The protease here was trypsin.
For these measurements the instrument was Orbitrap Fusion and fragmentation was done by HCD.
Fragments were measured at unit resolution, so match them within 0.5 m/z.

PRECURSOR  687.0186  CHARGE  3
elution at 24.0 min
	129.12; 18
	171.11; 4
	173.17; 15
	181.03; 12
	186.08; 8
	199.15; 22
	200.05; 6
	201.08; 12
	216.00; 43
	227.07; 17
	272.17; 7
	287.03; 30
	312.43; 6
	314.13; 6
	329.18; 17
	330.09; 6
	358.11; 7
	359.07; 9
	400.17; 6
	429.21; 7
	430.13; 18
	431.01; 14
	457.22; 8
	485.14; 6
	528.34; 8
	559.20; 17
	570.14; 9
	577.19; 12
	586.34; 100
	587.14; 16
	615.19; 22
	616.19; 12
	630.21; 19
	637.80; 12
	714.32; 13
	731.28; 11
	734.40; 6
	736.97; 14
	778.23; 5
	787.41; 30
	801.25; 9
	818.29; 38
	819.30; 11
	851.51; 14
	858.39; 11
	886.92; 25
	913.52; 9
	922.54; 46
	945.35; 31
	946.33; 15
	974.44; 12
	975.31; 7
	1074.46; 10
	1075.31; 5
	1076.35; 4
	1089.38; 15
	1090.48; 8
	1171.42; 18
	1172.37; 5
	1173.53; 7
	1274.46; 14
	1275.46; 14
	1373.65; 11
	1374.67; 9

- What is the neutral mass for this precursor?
  Neutral mass = 3 × (m/z − 1.00728) = 2058.034 Da.

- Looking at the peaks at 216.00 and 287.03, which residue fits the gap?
  The match is alanine (A): gap 71.03, residue mass 71.04.

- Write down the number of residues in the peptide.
  Its length is 21 residues.

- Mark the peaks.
  216.00 b2 | 272.17 y2 | 287.03 b3 | 358.11 b4 | 359.07 y3 | 430.13 y4 | 559.20 y5 | 570.14 b6-NH3 | 615.19 y19+++ | 630.21 y6 | 637.80 y13++ | 714.32 y7-NH3 | 731.28 y7 | 736.97 y15++ | 778.23 y16-H2O++ | 787.41 y16++ | 801.25 y8-NH3 | 818.29 y8 | 819.30 y8 13C | 851.51 y17++ | 886.92 y18++ | 913.52 y19-H2O++ | 922.54 y19++ | 974.44 y10 | 975.31 y10 13C | 1089.38 y11 | 1090.48 y11 13C | 1274.46 y13 | 1275.46 y13 13C | 1373.65 y14 | 1374.67 y14 13C

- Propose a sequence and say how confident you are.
  SQAAQTVVGKDGVSTAEASPR [very high]